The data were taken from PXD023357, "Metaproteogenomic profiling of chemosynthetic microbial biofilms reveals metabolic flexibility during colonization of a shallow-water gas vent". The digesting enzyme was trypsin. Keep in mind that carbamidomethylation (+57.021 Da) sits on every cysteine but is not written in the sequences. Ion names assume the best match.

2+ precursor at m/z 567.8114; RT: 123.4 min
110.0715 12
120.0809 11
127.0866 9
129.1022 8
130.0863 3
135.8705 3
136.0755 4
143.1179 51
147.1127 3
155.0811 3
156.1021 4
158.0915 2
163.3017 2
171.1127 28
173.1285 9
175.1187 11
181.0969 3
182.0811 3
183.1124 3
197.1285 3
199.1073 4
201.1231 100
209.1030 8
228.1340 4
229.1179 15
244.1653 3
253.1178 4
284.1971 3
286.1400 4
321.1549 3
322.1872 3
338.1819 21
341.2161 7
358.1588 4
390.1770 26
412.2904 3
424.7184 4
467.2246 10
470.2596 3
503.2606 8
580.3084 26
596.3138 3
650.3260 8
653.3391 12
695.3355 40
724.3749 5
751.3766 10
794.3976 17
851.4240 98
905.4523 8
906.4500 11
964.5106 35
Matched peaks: 136.0755: Imm-Y | 143.1179: a2 | 158.0915: y1-NH3 | 171.1127: b2 | 175.1187: y1 | 201.1231: DL-CO internal | 229.1179: DL internal | 284.1971: b3 | 321.1549: y2-NH3 | 338.1819: y2 | 341.2161: b4 | 358.1588: DLE internal | 467.2246: y3 | 580.3084: y4 | 695.3355: y5 | 794.3976: y6 | 851.4240: y7 | 964.5106: y8
Best candidate: GILGVDLEYR
Assignment confidence: 0.99
PTMs: none; Formula: C51H83N13O16; Calculated mass: 1133.6081 Da; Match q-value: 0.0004; Neutral mass: 1133.608 Da; Order not fixed by the main ion series: G1-I2